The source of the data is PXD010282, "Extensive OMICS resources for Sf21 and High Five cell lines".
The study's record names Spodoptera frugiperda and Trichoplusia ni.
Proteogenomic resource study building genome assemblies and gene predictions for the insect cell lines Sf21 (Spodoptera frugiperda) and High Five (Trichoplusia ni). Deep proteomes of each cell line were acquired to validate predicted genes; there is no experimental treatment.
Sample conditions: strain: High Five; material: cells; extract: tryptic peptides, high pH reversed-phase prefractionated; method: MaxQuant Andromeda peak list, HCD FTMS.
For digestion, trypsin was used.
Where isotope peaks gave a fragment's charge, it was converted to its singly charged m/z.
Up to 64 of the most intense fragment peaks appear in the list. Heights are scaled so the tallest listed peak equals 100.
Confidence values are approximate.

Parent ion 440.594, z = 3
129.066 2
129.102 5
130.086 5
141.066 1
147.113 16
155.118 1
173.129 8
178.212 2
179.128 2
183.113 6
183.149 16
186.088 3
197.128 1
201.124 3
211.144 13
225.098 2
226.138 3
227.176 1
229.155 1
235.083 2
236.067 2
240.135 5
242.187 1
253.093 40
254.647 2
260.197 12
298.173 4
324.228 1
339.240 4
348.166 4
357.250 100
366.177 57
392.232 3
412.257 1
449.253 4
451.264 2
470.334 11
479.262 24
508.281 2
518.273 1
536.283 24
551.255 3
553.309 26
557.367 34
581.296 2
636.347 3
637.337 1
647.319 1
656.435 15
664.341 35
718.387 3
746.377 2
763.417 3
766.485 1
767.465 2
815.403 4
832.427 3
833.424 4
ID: DHLLGQVSIPLK
How sure: very high, 99%
Next best: none
Modifications: none
Neutral mass: 1318.760 Da
What each peak is: y1+ at 147.113, y2+ at 260.197, y3+ at 357.250, y3++ at 179.128, y4+ at 470.334, y5+ at 557.367, y6+ at 656.435, b2+ at 253.093, b3+ at 366.177, b4+ at 479.262, b4++ at 240.135, b5+ at 536.283, b6+ at 664.341, b7+ at 763.417, y1-H2O+ at 129.102, y1-NH3+ at 130.086, y2-H2O+ at 242.187, y3-H2O+ at 339.240, y7-H2O+ at 766.485, y7-NH3+ at 767.465, y8-H2O++ at 412.257, b2-H2O+ at 235.083, b3-H2O+ at 348.166, b5-H2O+ at 518.273, b6-NH3+ at 647.319, b7-NH3+ at 746.377, b8-H2O+ at 832.427, a2+ at 225.098, a4+ at 451.264, a6+ at 636.347, internal SI-CO at 173.129, internal SI-H2O at 183.113, internal IP-CO at 183.149, internal GQ at 186.088, internal SI at 201.124, internal IP at 211.144, internal LL at 227.176, internal IPL at 324.228